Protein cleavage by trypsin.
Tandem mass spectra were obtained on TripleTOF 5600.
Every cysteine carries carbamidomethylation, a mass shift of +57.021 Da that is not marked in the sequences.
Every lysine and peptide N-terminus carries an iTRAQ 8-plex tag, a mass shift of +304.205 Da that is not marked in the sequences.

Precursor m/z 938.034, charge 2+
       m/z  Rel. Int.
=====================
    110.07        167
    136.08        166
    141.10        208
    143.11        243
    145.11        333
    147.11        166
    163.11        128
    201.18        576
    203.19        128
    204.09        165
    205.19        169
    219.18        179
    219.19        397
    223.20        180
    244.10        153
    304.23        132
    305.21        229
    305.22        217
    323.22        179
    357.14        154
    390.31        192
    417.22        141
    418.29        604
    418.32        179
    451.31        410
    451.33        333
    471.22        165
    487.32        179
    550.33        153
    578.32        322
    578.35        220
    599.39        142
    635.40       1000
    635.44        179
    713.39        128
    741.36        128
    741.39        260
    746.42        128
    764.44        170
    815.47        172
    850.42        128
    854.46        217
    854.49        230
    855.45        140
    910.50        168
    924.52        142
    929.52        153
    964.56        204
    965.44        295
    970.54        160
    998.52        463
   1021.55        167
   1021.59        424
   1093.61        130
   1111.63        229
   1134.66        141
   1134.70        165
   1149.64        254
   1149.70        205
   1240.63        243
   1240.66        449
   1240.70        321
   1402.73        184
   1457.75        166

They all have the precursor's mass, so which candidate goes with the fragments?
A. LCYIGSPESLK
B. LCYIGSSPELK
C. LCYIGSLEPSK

The answer is C.

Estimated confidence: near certain, 99%
Peak identities:
m/z 635.40: y3
m/z 418.29: b1
m/z 998.52: b6
m/z 1240.66: b8
m/z 1021.59: y7
m/z 451.31: y1
m/z 578.32: b2
m/z 741.39: b3
m/z 854.49: b4
m/z 1111.63: b7
m/z 964.56: y6
m/z 390.31: a1
m/z 764.44: y4
m/z 136.08: imm Y
m/z 1457.75: y10
m/z 550.33: a2
m/z 929.52: p-NH3^2
m/z 1134.66: y8
m/z 1093.61: b7-H2O
m/z 746.42: y4-H2O
m/z 713.39: a3